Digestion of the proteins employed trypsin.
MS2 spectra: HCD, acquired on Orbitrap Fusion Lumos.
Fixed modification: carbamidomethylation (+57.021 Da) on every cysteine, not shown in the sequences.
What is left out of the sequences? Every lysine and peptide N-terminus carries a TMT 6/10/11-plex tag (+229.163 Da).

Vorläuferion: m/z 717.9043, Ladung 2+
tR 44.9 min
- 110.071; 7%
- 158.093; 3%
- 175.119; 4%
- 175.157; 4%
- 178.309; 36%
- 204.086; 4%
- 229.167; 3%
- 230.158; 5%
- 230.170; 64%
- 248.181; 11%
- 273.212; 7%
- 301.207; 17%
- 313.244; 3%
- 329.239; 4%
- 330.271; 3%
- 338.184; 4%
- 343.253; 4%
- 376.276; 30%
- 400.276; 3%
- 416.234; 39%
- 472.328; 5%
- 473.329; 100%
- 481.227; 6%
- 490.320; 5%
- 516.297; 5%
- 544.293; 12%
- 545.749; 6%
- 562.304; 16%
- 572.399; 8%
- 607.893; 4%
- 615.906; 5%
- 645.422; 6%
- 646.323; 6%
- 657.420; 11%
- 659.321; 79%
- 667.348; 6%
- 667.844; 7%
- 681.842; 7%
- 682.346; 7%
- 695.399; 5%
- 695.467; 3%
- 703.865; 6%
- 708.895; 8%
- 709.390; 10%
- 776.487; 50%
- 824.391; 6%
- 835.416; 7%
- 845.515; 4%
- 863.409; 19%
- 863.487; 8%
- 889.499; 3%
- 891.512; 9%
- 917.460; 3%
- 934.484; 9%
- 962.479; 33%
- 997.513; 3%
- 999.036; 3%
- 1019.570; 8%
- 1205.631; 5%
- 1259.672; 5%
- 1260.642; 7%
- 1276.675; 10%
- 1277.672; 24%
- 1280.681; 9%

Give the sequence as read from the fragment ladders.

Precursor at m/z 717.9043 and 2+, hence neutral mass 1433.794 Da.

y ladder (C-terminus first), start = water + proton (19.018):
y1 376.276: +357.258 = K(+229.16)
y2 473.329: +97.053 = P
y3 572.399: +99.070 = V
y5 776.487: +204.088 = possibly F + G
y6 891.512: +115.025 = tentatively D
y7 1019.570: +128.058 = Q
MH+ exceeds the last y ion by 415.23, corresponding to possibly W, or A + D, or E + G, after taking off the terminal +229.16

From a start of one proton (1.007), the b ions read from the N-terminal end:
b1 301.207: +300.200 = A with the terminal +229.16
b2 416.234: +115.027 = D
b3 544.293: +128.059 = Q
b4 659.321: +115.028 = tentatively D
b6 863.409: +204.088 = possibly F + G
b7 962.479: +99.070 = V
MH+ - H2O - last b ion: 454.31 = possibly K(+229.16) + P

Putting the steps together: ADQ[115.028 Da][204.088 Da]VPK. This is not a full sequence.

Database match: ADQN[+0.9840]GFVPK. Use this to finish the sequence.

115.028 Da is N[+0.9840], whose residues add up to 115.027.
204.088 Da is GF, whose residues add up to 204.090.
Calculated mass 1433.792 Da; observed 1433.794 Da.

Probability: 99%
Explained peaks:
473.329 → y2+
659.321 → b4+
230.170 → intact tag
776.487 → y5+
416.234 → b2+
962.479 → b7+
376.276 → y1+
863.409 → b6+
301.207 → b1+
544.293 → b3+
709.390 → p-NH3++
891.512 → y6+
934.484 → a7+
1019.570 → y7+
572.399 → y3+
708.895 → p-H2O++
273.212 → a1+
835.416 → a6+
516.297 → a3+